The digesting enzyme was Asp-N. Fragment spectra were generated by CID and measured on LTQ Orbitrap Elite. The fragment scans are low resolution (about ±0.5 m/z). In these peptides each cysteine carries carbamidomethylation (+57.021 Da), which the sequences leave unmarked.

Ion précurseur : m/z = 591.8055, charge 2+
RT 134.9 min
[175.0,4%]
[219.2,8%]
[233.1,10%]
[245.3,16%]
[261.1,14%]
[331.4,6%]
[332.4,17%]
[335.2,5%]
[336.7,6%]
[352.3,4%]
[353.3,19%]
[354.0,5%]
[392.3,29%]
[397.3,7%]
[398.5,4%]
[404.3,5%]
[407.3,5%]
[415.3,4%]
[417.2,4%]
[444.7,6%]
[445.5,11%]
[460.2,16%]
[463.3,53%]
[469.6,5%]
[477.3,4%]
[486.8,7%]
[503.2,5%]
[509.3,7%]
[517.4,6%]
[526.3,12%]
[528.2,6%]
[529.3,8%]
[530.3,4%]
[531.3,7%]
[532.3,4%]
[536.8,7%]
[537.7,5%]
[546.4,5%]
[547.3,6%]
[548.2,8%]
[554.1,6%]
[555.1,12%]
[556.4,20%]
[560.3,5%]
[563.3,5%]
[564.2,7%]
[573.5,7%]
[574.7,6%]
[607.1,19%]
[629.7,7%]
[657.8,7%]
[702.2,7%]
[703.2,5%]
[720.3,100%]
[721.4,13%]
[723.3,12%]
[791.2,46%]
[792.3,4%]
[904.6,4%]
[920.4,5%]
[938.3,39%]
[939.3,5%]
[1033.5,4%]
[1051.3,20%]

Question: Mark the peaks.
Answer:
245.3 y2
392.3 y3
463.3 y4
723.3 y6
460.2 b4
607.1 b5
720.3 b6
791.2 b7
938.3 b8
1051.3 b9
702.2 b6-H2O
920.4 b8-H2O
1033.5 b9-H2O
175.0 a2
721.4 b6 13C
792.3 b7 13C
939.3 b8 13C

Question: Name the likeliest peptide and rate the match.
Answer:
1) DSQEFLAFLL	almost certain

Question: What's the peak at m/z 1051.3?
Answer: The annotation at m/z 1051.3 is b9, which stands for the first 9 residues (DSQEFLAFL), charge 1+.

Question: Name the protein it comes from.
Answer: Probable ubiquitin carboxyl-terminal hydrolase 12 (ubp12, O60079), residues 402 to 411.

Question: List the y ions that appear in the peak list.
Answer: y2, y3, y4 and y6.